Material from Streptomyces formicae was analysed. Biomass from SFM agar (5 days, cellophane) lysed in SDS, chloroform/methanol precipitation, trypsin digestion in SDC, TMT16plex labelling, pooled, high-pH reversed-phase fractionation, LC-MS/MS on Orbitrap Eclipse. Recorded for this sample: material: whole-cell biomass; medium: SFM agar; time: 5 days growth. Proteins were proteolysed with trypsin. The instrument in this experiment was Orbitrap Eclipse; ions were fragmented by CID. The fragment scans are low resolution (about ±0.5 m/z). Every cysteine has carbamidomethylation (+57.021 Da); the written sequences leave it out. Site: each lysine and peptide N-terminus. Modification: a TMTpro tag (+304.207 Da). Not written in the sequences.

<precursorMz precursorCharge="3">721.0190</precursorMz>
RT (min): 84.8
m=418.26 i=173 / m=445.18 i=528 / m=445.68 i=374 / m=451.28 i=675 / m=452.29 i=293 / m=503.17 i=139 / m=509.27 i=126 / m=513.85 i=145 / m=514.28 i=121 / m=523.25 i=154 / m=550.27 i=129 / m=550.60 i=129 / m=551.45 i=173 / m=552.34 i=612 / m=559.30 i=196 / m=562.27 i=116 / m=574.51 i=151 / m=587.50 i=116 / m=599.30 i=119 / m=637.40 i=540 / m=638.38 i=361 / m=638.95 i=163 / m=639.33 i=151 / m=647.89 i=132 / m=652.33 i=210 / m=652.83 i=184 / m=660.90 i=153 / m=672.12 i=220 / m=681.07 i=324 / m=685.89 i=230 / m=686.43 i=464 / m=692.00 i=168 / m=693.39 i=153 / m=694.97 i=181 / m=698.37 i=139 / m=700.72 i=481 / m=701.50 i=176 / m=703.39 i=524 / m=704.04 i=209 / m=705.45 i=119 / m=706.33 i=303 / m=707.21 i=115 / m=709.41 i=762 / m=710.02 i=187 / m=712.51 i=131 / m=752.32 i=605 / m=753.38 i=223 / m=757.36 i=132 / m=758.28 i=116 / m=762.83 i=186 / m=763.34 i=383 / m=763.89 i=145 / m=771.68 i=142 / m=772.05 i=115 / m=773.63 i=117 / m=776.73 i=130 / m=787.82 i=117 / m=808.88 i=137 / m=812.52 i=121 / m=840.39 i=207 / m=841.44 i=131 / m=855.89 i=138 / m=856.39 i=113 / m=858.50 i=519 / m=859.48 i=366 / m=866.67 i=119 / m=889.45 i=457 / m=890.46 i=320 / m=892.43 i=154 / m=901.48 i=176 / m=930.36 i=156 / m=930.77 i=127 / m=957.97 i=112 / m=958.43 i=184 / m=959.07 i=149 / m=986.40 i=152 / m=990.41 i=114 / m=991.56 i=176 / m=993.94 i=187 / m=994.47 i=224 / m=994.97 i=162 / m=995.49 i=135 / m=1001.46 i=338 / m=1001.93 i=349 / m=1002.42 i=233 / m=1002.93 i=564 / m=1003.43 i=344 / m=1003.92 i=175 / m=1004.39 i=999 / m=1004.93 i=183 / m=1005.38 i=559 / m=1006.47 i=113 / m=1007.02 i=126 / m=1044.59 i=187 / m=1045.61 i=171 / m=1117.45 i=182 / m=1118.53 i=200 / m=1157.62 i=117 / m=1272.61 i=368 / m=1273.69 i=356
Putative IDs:
1. FFGTTWLDHDNGYGAR | 0.99
Calculated mass: 2160.0349 Da
Cleavages seen: 11 of 15
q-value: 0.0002
Source protein: Membrane protein (KY5_4519, A0A291QDG0)
Protein's organism: Streptomyces formicae
Residues whose order the peaks leave open: F1-F2, G3-T4, G12-G14
Peaks accounted for:
- y5, 523.25
- y6, 637.40
- y7, 752.32
- y8, 889.45
- y8++, 445.18
- y9, 1004.39
- y10, 1117.45
- y10++, 559.30
- y11++, 652.33
- b2, 599.30
- b4, 757.36
- b5, 858.50
- b6, 1044.59
- b7, 1157.62
- b8, 1272.61
- b9++, 705.45
- b10++, 763.34
- b14++, 958.43
- b15++, 993.94
- b5 M+1, 859.48
- y8 M+1, 890.46
- b8 M+1, 1273.69